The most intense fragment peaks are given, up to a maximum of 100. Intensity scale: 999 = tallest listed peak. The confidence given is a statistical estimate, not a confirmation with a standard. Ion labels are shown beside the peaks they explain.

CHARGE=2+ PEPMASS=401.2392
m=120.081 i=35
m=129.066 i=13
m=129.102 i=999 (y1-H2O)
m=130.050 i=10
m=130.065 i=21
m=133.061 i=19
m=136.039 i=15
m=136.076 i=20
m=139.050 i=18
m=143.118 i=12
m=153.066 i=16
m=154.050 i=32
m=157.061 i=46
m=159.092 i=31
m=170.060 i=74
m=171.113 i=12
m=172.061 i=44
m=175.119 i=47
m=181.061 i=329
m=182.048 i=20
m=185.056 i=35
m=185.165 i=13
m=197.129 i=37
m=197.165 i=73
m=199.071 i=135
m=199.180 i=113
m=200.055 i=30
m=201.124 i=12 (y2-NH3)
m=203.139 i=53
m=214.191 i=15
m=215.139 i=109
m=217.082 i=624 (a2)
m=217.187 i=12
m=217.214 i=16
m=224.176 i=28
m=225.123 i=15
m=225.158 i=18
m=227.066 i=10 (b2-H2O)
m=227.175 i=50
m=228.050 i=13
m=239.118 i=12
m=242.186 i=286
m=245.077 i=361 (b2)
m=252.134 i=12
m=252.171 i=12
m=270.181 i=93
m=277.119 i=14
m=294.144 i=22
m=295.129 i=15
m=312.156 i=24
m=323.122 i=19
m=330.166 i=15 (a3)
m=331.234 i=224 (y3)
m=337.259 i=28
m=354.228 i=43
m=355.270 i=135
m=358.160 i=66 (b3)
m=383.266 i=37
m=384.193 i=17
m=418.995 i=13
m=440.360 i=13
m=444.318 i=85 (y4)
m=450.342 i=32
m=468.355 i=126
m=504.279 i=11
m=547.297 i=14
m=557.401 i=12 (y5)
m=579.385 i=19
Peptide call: EDILLAK
Probability: 0.40
Next best: EDLLLAK (prob. 0.40); something else (prob. 0.20)
Neutral mass: 800.464 Da

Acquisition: Sample conditions: organism: Alternaria alternata; material: resting conidia. For digestion, trypsin was used. The instrument was Q Exactive.